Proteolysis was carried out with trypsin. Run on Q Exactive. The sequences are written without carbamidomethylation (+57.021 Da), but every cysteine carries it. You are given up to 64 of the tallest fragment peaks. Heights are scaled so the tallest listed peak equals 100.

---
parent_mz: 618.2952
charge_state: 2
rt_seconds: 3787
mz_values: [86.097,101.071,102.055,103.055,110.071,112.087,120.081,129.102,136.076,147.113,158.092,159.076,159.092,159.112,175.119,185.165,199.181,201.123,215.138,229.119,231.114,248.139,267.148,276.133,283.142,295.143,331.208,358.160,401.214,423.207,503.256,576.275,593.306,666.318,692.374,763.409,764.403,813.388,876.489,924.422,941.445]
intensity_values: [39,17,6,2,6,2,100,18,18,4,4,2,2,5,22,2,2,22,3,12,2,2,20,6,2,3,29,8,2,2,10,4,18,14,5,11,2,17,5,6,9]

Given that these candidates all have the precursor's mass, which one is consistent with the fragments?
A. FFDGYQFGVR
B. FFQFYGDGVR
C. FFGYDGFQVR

Candidate B: FFQFYGDGVR. Matches among the b and y ions: 4 for A, 7 for B and 3 for C.

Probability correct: 0.99
Assigned peaks:
- imm(Q), 101.071
- imm(R-NH3), 112.087
- imm(F), 120.081
- imm(Y), 136.076
- y1-NH3, 158.092
- y1, 175.119
- int FQ-CO, 248.139
- a2, 267.148
- int FQ, 276.133
- b2, 295.143
- y3, 331.208
- y5, 503.256
- y6, 666.318
- y7, 813.388
- y8-NH3, 924.422
- y8, 941.445
Likely interfering peptide: DLELAVPGTYR (2+, m/z 617.33): b2 229.119, b3 358.160, y5 593.306, y6 692.374, y7 763.409, y8 876.489